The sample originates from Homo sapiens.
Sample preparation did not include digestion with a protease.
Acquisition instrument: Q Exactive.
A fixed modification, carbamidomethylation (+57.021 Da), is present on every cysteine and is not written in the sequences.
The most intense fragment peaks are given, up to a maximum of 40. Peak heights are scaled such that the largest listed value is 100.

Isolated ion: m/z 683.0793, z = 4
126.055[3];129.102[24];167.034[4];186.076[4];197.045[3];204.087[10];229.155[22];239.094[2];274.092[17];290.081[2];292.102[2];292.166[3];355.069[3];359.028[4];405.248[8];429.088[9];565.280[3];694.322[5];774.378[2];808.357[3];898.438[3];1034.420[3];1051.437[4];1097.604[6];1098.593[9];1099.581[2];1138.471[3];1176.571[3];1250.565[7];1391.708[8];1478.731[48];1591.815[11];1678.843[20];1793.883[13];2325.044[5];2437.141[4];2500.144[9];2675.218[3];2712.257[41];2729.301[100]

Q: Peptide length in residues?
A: It contains 22 residues.

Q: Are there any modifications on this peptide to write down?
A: None to report.

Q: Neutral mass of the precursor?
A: It is 2728.288 Da, since (m/z − 1.00728) × 4 gives that value.

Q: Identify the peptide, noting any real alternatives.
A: KYICENQDSISSKLKECCEKPL
Est. probability: 99%

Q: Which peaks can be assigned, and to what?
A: parent = 2729.30 | y12 = 1478.73 | y2 = 229.16 | y14 = 1678.84 | y15 = 1793.88 | y13 = 1591.82 | y11 = 1391.71 | b3 = 405.25 | y19 = 2325.04 | b5 = 694.32 | b8 = 1051.44 | b8-NH3 = 1034.42 | b9 = 1138.47 | b4 = 565.28 | b6 = 808.36 | b2 = 292.17 | y9 = 1176.57

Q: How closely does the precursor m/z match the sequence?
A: Computed m/z 683.0790, giving +0.4 ppm error.

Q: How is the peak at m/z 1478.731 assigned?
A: Identity of m/z 1478.731: y12 - the last 12 residues (SSKLKECCEKPL), charge 1+.

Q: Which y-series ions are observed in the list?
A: y2, y9, y11, y12, y13, y14, y15 and y19.

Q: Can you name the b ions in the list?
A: b2, b3, b4, b5, b6, b8 and b9.